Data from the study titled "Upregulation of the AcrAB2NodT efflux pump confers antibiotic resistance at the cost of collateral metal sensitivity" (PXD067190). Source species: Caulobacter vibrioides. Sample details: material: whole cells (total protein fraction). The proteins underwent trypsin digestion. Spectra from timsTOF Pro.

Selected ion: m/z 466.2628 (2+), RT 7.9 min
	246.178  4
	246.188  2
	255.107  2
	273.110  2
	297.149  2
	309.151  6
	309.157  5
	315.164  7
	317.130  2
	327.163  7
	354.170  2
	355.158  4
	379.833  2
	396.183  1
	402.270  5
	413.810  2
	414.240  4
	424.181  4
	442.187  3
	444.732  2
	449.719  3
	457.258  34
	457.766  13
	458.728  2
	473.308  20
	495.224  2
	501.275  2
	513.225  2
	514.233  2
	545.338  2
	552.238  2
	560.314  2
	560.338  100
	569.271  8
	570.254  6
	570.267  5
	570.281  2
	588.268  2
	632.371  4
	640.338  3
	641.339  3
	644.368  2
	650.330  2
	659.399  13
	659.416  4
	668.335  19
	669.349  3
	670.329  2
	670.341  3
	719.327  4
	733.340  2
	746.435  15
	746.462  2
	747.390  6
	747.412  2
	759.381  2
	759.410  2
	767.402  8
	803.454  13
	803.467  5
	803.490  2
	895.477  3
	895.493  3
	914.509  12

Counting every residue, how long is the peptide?
It contains 10 residues.

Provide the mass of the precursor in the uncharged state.
M = (m/z − 1.00728) × 2 = 930.511 Da.

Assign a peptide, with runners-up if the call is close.
QGSVSAGVVK (99%)

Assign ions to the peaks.
y6 (560.338), prec-H2O^2 (457.258), y5 (473.308), b8-H2O (668.335), y8 (746.435), b9-H2O (767.402), b7-H2O (569.271), internal VSAG (315.164), b7-NH3 (570.254), y9 (803.467), y4 (402.270), y2 (246.178), y7 (659.416), b4-NH3 (355.158), b5-NH3 (442.187), b3-H2O (255.107), b6-NH3 (513.225), b4-H2O (354.170)

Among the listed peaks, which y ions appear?
y2, y4, y5, y6, y7, y8 and y9.

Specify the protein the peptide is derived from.
Translation initiation factor IF-2 (infB, Q9AC25), residues 22 to 31.

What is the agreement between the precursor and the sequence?
By calculation the m/z is 466.2640, which means an error of -2.6 ppm.

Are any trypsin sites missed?
No missed cleavages.